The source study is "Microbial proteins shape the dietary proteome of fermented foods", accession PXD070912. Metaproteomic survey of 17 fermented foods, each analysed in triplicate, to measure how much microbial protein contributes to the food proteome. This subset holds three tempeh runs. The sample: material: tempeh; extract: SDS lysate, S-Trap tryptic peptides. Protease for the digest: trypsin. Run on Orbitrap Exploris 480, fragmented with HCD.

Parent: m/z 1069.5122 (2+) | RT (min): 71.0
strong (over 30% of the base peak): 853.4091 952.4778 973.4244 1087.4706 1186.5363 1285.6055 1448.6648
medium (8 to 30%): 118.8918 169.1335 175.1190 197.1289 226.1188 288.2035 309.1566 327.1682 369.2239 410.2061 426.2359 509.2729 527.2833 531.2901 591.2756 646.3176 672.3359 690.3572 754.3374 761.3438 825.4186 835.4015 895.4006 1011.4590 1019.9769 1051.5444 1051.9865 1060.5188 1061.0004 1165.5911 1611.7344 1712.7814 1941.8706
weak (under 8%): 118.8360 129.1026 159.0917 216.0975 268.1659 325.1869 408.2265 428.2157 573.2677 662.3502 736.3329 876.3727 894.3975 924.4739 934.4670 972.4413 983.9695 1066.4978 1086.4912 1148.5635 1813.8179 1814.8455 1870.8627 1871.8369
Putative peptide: VPAGTTYYVVNPDN(deam)DENLR, probability 99%
Mods: deamidation on N14
Mass error: +6.3 ppm
Precursor neutral mass: 2137.010 Da
Order not fixed by the main ion series: E16-N17
Peaks accounted for: y8+ (973.4244) | y9+ (1087.4706) | y10+ (1186.5363) | y12+ (1448.6648) | y11+ (1285.6055) | b9+ (952.4778) | b8+ (853.4091) | y13+ (1611.7344) | b10+ (1051.5444) | precursor-NH3++ (1061.0004) | y18++ (1019.9769) | y14+ (1712.7814) | y6+ (761.3438) | b11+ (1165.5911) | b2+ (197.1289) | a2+ (169.1335) | b7-H2O+ (672.3359) | y5+ (646.3176) | PAGT internal (327.1682) | PAGTTY internal (591.2756) | b8-H2O+ (835.4015) | b5+ (426.2359) | y1+ (175.1190) | y4+ (531.2901) | b6-H2O+ (509.2729) | b6+ (527.2833) | y18-NH3++ (1011.4590) | PAG internal (226.1188) | y17+ (1941.8706) | a8+ (825.4186) | y2+ (288.2035) | b5-H2O+ (408.2265) | b3+ (268.1659) | b4+ (325.1869) | PAGTT internal (428.2157) | b9-H2O+ (934.4670) | y16+ (1870.8627) | y7+ (876.3727) | y15+ (1813.8179) | b11-NH3+ (1148.5635)